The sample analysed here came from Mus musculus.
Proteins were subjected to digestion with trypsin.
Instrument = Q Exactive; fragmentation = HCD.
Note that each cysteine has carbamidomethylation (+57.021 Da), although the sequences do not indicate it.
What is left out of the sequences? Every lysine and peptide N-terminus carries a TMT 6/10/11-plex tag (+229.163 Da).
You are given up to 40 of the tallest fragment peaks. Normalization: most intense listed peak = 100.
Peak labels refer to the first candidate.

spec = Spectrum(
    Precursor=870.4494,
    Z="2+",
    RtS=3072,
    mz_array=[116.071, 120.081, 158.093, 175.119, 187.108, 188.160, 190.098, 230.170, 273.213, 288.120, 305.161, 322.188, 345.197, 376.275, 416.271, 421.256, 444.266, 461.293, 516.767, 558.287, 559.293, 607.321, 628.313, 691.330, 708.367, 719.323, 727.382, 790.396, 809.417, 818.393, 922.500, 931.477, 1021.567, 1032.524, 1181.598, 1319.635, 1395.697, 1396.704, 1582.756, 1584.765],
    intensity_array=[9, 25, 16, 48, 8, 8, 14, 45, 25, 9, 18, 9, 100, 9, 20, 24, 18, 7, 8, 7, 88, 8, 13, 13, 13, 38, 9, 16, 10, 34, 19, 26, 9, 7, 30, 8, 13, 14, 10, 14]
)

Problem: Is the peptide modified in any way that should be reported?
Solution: No modifications to list.

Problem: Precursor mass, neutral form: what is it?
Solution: (m/z − 1.00728) × 2 = 1738.884 Da.

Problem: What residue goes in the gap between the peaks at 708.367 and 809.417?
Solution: The step is 101.050; threonine (T) has residue mass 101.048 and matches it.

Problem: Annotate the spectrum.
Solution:
y1 +R 175.119
y2 +F 322.188
y3 +V 421.256
y5 +GE 607.321
y6 +T 708.367
y7 +T 809.417
y8 +L 922.500
y9 +V 1021.567
y10 +C 1181.598
y12 +VD 1395.697
b1 +D 345.197
b2 +V 444.266
b3 +D 559.293
b4 +C 719.323
b5 +V 818.393
b6 +L 931.477
b7 +T 1032.524
b10 +TGE 1319.635
y1-17 158.093
y2-17 305.161
a2 416.271
a4 691.330
a5 790.396
int. TGE 288.120
imm(F) 120.081
tag ion 230.170
y12 M+1 1396.704

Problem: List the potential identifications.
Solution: DVDCVLTTGEVFR (very strong)

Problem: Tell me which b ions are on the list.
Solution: b1, b2, b3, b4, b5, b6, b7 and b10.

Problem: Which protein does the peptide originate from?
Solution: Cytosolic iron-sulfur assembly component 3 (Ciao3, Q7TMW6), residues 267 to 279.

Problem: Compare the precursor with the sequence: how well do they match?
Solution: The error is +4.6 ppm, given a calculated m/z of 870.4454.